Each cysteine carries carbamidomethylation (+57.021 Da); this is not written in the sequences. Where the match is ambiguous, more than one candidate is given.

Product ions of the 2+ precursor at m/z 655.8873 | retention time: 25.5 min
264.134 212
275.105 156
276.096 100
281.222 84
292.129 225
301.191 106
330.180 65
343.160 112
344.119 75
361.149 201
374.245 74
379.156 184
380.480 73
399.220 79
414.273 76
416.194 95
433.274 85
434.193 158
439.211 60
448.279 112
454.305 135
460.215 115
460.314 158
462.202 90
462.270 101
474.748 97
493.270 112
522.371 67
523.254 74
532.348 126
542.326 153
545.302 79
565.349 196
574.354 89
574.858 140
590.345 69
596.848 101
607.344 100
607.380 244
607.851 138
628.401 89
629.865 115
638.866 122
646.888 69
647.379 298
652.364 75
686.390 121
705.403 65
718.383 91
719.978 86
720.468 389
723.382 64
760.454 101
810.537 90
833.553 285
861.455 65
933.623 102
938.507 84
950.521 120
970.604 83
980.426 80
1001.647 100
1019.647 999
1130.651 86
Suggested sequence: YQSVIIFSLLK
Chance of being right: 99%
Lower-ranked matches: none found
Modified residues: none
Calculated monoisotopic mass: 1309.7646 Da
Precursor error: -3.5 ppm
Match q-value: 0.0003
Source protein: Calcium channel YVC1 (YVC1, Q12324)
Position in protein: 92-102
Taxon: Saccharomyces cerevisiae
Neutral mass: 1309.760 Da
Matched peaks: a2 264.134, b2-NH3 275.105, b2 292.129, b3-H2O 361.149, internal IIF 374.245, b3 379.156, b4-H2O 460.215, y4 460.314, y10-H2O 2+ 565.349, y10 2+ 574.354, y5-NH3 590.345, y5 607.380, p-H2O 2+ 646.888, p-NH3 2+ 647.379, b6-H2O 686.390, y6 720.468, y7 833.553, b8 938.507, y9-H2O 1001.647, y9 1019.647

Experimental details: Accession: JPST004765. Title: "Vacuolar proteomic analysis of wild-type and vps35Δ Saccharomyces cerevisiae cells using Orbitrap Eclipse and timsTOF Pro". The sample originates from Saccharomyces cerevisiae. Label-free proteomics of vacuoles isolated from wild-type and vps35Δ (retromer-deficient) Saccharomyces cerevisiae BY4741 cells harvested at stationary phase. The aim is to identify retromer cargoes that accumulate on vacuoles when retromer fails and that promote vacuolar membrane curvature linked to lipid droplet degradation. Experimental condition: strain: BY4741; material: isolated vacuoles; genotype: vps35 deletion; time: stationary phase. Digestion enzyme: trypsin.